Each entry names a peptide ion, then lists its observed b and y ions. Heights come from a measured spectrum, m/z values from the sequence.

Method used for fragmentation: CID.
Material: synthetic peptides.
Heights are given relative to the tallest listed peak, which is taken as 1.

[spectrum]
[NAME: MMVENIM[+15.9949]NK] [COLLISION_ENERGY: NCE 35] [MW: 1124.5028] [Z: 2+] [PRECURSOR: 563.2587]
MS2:
261.156 0.05 y2
263.088 0.38 b2
362.157 0.18 b3
408.191 0.22 y3
432.218 0.14 y7^2+
491.199 0.13 b4
497.738 0.12 y8^2+
521.275 0.13 y4
605.242 0.04 b5
635.318 0.25 y5
718.326 0.09 b6
764.361 0.57 y6
863.429 1.00 y7
865.362 0.09 b7
979.405 0.06 b8
994.470 0.11 y8

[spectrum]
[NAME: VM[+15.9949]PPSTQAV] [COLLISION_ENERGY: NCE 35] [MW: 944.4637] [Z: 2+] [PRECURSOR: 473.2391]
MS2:
189.123 0.45 y2
247.111 0.10 b2
317.182 0.10 y3
344.164 0.20 b3
418.230 0.10 y4
441.217 0.15 b4
528.249 0.10 b5
629.296 0.20 b6
699.367 0.10 y7
757.355 1.00 b7
828.392 0.65 b8

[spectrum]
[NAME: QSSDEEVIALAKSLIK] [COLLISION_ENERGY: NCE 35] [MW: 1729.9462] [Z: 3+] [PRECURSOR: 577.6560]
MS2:
187.144 0.01 y3^2+
216.098 0.04 b2
260.197 0.06 y2
294.708 0.03 y5^2+
330.226 0.09 y6^2+
373.281 0.04 y3
386.768 0.30 y7^2+
418.157 0.02 b4
422.287 0.61 y8^2+
460.313 0.37 y4
478.829 0.54 y9^2+
528.363 0.76 y10^2+
547.199 0.03 b5
588.408 0.27 y5
592.884 0.79 y11^2+
636.328 0.03 b12^2+
657.406 1.00 y12^2+
659.445 0.74 y6
676.242 0.02 b6
679.844 0.06 b13^2+
714.919 0.47 y13^2+
736.386 0.08 b14^2+
758.435 0.93 y14^2+
772.529 0.40 y7
775.310 0.05 b7
792.928 0.12 b15^2+
801.951 0.11 y15^2+
843.566 0.45 y8
956.650 0.11 y9
959.432 0.02 b9
1055.719 0.10 y10
1143.553 0.01 b11

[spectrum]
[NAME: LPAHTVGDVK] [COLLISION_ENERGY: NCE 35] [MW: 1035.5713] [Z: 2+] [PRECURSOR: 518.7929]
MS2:
211.144 0.04 b2
246.181 0.52 y2
282.181 0.02 b3
378.206 0.06 y7^2+
413.725 0.10 y8^2+
418.230 0.04 y4
419.240 0.05 b4
462.251 0.57 y9^2+
618.346 0.11 y6
619.356 0.05 b6
755.405 0.12 y7
791.405 1.00 b8
826.442 0.16 y8
890.473 0.09 b9
923.495 0.03 y9

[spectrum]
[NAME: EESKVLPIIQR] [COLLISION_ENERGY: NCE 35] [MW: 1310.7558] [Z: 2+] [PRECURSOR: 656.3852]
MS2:
303.178 0.03 y2
346.124 0.02 b3
370.245 0.01 y6^2+
416.262 0.05 y3
419.779 0.02 y7^2+
474.219 0.05 b4
483.827 0.08 y8^2+
527.343 0.43 y9^2+
529.346 0.03 y4
569.329 0.06 b10^2+
573.288 0.13 b5
591.864 0.08 y10^2+
626.398 1.00 y5
686.372 0.14 b6
739.482 0.83 y6
838.551 0.54 y7
966.646 0.03 y8
1009.593 0.02 b9
1053.678 0.04 y9
1137.651 0.02 b10

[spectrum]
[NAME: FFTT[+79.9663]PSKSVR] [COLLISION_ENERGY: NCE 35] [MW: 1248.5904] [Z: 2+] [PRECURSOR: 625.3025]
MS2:
274.187 0.03 y2
295.144 0.12 b2
361.219 0.11 y3
396.192 0.04 b3
478.234 0.17 y8^2+
488.712 0.01 b8^2+
489.314 0.09 y4
538.247 0.02 b9^2+
551.768 0.08 y9^2+
576.346 1.00 y5
577.206 0.06 b4
673.399 0.47 y6
674.259 0.12 b5
761.291 0.04 b6
854.413 0.02 y7
889.386 0.06 b7
955.461 0.10 y8
1075.486 0.03 b9
1102.529 0.01 y9

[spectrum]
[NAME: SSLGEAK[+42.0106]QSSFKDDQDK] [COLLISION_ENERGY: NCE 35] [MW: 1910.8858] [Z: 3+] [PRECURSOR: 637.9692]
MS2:
288.155 0.01 b3
345.177 0.01 b4
390.198 0.01 y3
448.211 0.01 y7^2+
474.219 0.03 b5
491.727 0.05 y8^2+
509.246 0.01 b10^2+
535.243 0.04 y9^2+
545.257 0.01 b6
599.273 0.07 y10^2+
620.252 0.04 y5
684.326 0.12 y11^2+
715.362 0.01 b7
719.844 0.20 y12^2+
784.365 0.17 y13^2+
812.876 1.00 y14^2+
843.421 0.01 b8
869.418 0.29 y15^2+
883.397 0.09 b16^2+
912.934 0.01 y16^2+
930.453 0.01 b9

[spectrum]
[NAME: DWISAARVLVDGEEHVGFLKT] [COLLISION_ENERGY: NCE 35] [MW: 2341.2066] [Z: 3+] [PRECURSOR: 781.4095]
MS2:
248.160 0.02 y2
302.114 0.14 b2
361.245 0.02 y3
400.706 0.03 b7^2+
415.198 0.03 b3
450.240 0.01 b8^2+
465.756 0.02 y8^2+
502.230 0.02 b4
506.782 0.02 b9^2+
508.313 0.02 y4
556.317 0.02 b10^2+
558.788 0.13 y10^2+
565.334 0.09 y5
616.301 0.04 y11^2+
664.403 0.06 y6
665.836 0.05 y12^2+
722.378 0.02 y13^2+
800.405 0.02 b7
801.462 0.06 y7
839.913 0.23 b15^2+
849.962 0.02 y15^2+
885.481 0.09 y16^2+
889.447 0.25 b16^2+
899.473 0.08 b8
917.958 0.11 b17^2+
920.999 0.12 y17^2+
930.504 0.04 y8
964.515 0.70 y18^2+
991.492 0.48 b18^2+
1012.557 0.17 b9
1021.057 0.51 y19^2+
1048.034 1.00 b19^2+
1059.547 0.01 y9
1111.626 0.12 b10
1114.097 0.04 y20^2+
1116.568 0.08 y10
1226.653 0.20 b11
1231.595 0.07 y11
1330.664 0.03 y12
1412.717 0.03 b13
1541.759 0.03 b14
1542.816 0.02 y14

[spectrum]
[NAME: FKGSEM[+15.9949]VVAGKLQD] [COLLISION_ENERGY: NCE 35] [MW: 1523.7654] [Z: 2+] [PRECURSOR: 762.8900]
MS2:
262.103 0.04 y2
276.171 0.05 b2
333.192 0.03 b3
375.187 0.05 y3
483.242 0.01 b9^2+
503.282 0.05 y4
511.752 0.01 b10^2+
549.267 0.07 b5
553.282 0.03 y10^2+
560.304 0.16 y5
575.800 0.03 b11^2+
625.308 0.03 y12^2+
631.341 0.29 y6
632.342 0.16 b12^2+
689.356 0.07 y13^2+
696.302 0.62 b6
730.409 1.00 y7
795.371 0.14 b7
829.478 0.06 y8
894.439 0.24 b8
965.476 0.17 b9
976.513 0.08 y9
1022.498 0.06 b10
1105.556 0.03 y10
1150.593 0.16 b11
1192.588 0.02 y11
1249.609 0.21 y12
1263.677 0.09 b12

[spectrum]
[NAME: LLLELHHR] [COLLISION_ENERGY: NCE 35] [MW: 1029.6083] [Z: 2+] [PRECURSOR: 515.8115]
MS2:
175.119 0.10 y1
227.175 0.27 b2
281.664 0.03 y4^2+
312.178 0.33 y2
340.259 0.07 b3
346.185 0.05 y5^2+
402.727 1.00 y6^2+
449.237 0.43 y3
459.269 0.31 y7^2+
469.302 0.16 b4
562.321 0.36 y4
582.386 0.07 b5
691.363 0.48 y5
719.445 0.26 b6
804.448 0.56 y6
856.504 0.19 b7